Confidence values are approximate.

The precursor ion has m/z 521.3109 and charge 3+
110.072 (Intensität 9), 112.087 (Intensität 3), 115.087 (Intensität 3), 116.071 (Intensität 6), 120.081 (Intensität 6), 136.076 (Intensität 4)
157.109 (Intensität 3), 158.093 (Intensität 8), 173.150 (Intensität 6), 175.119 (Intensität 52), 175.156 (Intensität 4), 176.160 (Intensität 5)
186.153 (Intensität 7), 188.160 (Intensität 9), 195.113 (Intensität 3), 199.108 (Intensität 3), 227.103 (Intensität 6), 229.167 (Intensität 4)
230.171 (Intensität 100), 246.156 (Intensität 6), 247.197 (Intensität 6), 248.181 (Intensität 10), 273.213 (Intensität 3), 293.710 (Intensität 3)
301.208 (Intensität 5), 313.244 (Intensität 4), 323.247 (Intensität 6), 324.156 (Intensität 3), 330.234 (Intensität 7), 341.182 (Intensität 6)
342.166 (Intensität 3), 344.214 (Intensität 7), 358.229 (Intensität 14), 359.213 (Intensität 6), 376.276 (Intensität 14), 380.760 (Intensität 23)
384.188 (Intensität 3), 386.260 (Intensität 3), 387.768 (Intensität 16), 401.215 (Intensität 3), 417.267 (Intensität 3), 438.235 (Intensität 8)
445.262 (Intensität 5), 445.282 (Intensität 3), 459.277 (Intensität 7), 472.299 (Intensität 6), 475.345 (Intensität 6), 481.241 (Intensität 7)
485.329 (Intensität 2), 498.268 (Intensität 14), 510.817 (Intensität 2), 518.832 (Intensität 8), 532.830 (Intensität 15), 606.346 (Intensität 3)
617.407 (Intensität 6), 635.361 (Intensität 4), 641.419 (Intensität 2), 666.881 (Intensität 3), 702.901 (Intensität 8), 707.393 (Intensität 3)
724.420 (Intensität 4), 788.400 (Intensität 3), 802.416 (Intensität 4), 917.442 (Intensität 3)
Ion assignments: {"112.09": "R-NH3 immonium", "120.08": "F immonium", "157.11": "y_1-H2O", "158.09": "y_1-NH3", "175.12": "y_1", "230.17": "tag ion", "324.16": "internal PPE", "330.23": "a_1", "358.23": "b_1", "384.19": "y_3-NH3", "401.22": "y_3", "459.28": "b_2", "481.24": "y_4-NH3", "498.27": "y_4", "532.83": "b_5^2", "606.35": "b_3", "707.39": "b_4"}
Best hit: (tmt)-QTFTK(tmt)PPER (99%)
Chemical formula: C65[13C]8H118N16[15N]2O19; Precursor error: +5.1 ppm; Explained intensity: 49%; Bond coverage: 7 of 8; Measured neutral mass: 1560.911 Da

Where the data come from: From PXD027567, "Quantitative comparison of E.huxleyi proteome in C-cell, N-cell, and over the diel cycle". The sample was sourced from Emiliania huxleyi. Proteins were subjected to digestion with trypsin. Fragmentation: HCD; instrument: Q Exactive HF.